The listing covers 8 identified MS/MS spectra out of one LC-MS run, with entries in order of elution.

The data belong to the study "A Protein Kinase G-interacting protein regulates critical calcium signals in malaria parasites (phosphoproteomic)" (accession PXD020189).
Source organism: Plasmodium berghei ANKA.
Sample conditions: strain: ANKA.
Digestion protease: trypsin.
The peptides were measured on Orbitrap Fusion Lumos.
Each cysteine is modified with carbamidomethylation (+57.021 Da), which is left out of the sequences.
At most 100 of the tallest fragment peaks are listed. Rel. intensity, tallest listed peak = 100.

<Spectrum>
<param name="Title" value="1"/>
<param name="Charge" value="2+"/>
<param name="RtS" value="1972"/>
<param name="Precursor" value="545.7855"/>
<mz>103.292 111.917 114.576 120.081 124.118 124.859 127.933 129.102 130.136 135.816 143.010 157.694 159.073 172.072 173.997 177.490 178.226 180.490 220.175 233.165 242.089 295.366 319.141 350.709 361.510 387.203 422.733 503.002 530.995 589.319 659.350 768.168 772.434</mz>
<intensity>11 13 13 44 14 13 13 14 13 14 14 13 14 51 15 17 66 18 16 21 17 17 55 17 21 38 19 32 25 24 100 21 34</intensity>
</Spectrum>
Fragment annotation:
ion	m/z
y6	659.350
y7	772.434
b2	172.072
b3	319.141
y1-H2O	129.102
Imm-F	120.081
First choice: GNFIAANQQK
Assignment confidence: 0.90
Bond coverage: 3 of 9 | Protein match: inositol-3-phosphate synthase (PBANKA_1111400, A0A509ANT7) | Location: 204-213 | Neutral mass: 1089.556 Da

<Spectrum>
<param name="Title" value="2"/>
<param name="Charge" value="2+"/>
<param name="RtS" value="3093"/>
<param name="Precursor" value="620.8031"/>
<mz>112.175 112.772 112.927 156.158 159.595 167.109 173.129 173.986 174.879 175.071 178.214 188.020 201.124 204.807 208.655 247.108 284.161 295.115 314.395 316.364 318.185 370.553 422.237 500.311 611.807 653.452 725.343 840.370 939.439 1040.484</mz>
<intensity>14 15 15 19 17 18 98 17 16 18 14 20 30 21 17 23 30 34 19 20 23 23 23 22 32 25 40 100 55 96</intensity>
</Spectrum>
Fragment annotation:
ion	m/z
y5	725.343
y6	840.370
y7	939.439
y8	1040.484
b2	201.124
b3-H2O	284.161
a2	173.129
First choice: SLTVDCYLNR
Assignment confidence: 0.90
Bond coverage: 4 of 9 | Protein match: Dynein heavy chain, putative (PBANKA_0615700, A0A509AM44) | Location: 2767-2776 | Neutral mass: 1239.592 Da

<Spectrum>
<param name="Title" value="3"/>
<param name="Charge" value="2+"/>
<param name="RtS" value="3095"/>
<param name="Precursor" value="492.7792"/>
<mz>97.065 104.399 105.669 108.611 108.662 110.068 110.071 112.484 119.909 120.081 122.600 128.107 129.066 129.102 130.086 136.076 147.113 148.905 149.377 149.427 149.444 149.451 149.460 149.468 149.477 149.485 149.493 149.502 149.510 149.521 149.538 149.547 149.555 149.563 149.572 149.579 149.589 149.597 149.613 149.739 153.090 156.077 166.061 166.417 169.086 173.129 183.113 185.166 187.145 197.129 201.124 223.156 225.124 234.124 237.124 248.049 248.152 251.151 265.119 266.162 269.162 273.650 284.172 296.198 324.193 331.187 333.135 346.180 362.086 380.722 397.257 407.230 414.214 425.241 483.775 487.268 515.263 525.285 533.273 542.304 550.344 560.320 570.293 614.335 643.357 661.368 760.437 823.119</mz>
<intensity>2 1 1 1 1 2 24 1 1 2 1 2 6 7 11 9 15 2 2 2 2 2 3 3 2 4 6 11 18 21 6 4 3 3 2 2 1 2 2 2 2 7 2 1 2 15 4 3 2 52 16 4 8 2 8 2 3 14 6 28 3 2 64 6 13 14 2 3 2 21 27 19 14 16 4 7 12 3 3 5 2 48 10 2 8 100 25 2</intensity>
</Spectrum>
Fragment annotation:
ion	m/z
y1	147.113
y2	284.172
y3	397.257
y4	560.320
y5	661.368
y5²⁺	331.187
y6	760.437
y6²⁺	380.722
b2	225.124
b3	324.193
b4	425.241
y1-H2O	129.102
y1-NH3	130.086
y2-H2O	266.162
y5-H2O	643.357
b4-H2O	407.230
b5-H2O	570.293
a2	197.129
a3	296.198
p-H2O²⁺	483.775
internal VT-CO	173.129
internal VT-H2O	183.113
internal VT	201.124
internal IH-CO	223.156
internal TY-CO	237.124
internal IH	251.151
internal TY	265.119
internal YIH	414.214
internal TYIH	515.263
Imm-H	110.071
Imm-Y	136.076
First choice: (pyro)-QIVTYIHK
Assignment confidence: 0.99
Bond coverage: 6 of 7 | Protein match: Glideosome-associated connector (PBANKA_1137800, A0A509APX7) | Location: 758-765 | Neutral mass: 983.544 Da

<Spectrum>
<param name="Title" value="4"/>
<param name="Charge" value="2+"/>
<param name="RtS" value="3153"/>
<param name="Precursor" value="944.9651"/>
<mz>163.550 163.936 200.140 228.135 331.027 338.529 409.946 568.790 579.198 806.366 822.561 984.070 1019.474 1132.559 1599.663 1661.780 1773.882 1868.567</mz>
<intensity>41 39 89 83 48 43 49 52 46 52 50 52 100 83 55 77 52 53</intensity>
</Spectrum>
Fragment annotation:
ion	m/z
y7	806.366
y9	1019.474
y10	1132.559
y15	1661.780
b2	228.135
a2	200.140
First choice: NIEGTELLNVNNSETNK
Assignment confidence: 0.90
Bond coverage: 4 of 16 | Protein match: Kinesin-like protein KIN-8B (PBANKA_0202700, A0A509AB64) | Location: 487-503 | Neutral mass: 1887.916 Da

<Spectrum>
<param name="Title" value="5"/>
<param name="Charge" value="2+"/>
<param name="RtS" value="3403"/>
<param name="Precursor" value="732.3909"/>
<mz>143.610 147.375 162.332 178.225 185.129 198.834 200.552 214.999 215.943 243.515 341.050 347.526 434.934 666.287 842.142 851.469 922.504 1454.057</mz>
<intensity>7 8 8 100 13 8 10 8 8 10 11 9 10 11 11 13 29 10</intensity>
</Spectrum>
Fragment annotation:
ion	m/z
y7	851.469
y8	922.504
b2	185.129
First choice: LAEDIAYNNLSLK
Assignment confidence: 0.90
Bond coverage: 3 of 12 | Protein match: Proteasome activator complex subunit 4, putative (PBANKA_1425400, A0A509B022) | Location: 1153-1165 | Neutral mass: 1462.767 Da

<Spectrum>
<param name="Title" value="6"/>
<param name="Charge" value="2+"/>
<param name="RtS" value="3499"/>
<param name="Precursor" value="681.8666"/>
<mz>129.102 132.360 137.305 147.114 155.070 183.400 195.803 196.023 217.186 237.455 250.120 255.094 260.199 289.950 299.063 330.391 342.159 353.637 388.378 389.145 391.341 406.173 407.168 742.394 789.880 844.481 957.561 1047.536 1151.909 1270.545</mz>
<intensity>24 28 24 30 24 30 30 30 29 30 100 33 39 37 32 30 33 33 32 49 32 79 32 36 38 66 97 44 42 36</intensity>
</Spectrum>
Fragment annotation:
ion	m/z
y1	147.114
y2	260.199
y7	844.481
y8	957.561
b3	406.173
y1-H2O	129.102
b3-NH3	389.145
a2	250.120
First choice: NYQLIEENVLK
Assignment confidence: 0.90
Bond coverage: 4 of 10 | Protein match: Dynein heavy chain, putative (PBANKA_0416100, A0A509AED0) | Location: 2733-2743 | Neutral mass: 1361.719 Da

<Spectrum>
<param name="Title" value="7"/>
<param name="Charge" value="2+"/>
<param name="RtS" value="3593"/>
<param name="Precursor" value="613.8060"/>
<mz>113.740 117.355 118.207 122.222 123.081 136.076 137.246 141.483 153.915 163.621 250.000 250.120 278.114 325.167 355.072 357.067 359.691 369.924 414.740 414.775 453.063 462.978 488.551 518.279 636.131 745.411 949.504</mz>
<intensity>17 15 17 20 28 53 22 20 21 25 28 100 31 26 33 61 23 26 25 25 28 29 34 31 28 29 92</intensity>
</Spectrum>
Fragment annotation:
ion	m/z
y4	518.279
y6	745.411
y8	949.504
b2	278.114
a2	250.120
Imm-Y	136.076
First choice: NYGFNILEEK
Assignment confidence: 0.90
Bond coverage: 3 of 9 | Protein match: nucleoside-diphosphate kinase (PBANKA_0104400, A0A509AAB1) | Location: 314-323 | Neutral mass: 1225.597 Da

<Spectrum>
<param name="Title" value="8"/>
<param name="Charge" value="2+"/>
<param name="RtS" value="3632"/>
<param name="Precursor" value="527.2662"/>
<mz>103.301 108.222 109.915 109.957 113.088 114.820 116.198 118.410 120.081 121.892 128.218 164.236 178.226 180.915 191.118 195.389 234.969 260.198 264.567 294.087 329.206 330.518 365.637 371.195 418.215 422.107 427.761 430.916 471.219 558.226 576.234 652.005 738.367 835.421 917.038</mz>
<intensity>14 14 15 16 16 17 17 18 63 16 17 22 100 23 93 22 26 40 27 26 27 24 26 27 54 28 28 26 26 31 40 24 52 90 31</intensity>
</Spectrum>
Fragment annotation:
ion	m/z
y2	260.198
y6	738.367
y7	835.421
y7²⁺	418.215
a2	191.118
internal PTFDD	576.234
Imm-F	120.081
First choice: AFPTFDDLK
Assignment confidence: 0.90
Bond coverage: 3 of 8 | Protein match: DNA repair protein RAD2, putative (PBANKA_0303700, A0A509AFL4) | Location: 1051-1059 | Neutral mass: 1052.518 Da